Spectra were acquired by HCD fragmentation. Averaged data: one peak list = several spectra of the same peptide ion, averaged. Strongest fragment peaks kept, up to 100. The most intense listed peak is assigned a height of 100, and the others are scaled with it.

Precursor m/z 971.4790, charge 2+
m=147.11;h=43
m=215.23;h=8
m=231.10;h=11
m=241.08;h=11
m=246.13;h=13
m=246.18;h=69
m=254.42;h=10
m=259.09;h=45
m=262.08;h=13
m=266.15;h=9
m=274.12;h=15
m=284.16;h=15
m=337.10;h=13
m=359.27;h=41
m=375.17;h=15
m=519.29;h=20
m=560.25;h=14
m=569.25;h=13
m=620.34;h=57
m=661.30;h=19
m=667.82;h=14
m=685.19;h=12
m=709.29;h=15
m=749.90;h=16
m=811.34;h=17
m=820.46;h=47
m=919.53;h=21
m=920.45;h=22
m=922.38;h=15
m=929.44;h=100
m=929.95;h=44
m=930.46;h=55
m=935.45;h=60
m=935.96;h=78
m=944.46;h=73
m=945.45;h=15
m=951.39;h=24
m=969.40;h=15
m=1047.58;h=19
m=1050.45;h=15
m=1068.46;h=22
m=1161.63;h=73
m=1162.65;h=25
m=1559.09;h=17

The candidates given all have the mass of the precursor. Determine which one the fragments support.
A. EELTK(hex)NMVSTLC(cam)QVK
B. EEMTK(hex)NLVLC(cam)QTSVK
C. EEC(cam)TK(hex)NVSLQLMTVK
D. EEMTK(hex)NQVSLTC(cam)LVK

It is D, EEMTK(hex)NQVSLTC(cam)LVK.

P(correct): 0.99
Labelled peaks: y1 = 147.11 | a2 = 231.10 | b2-H2O = 241.08 | y2 = 246.18 | b2 = 259.09 | y3 = 359.27 | int. LTC(cam) = 375.17 | y4 = 519.29 | y5 = 620.34 | y7 = 820.46 | y8 = 919.53 | y9 = 1047.58 | y10 = 1161.63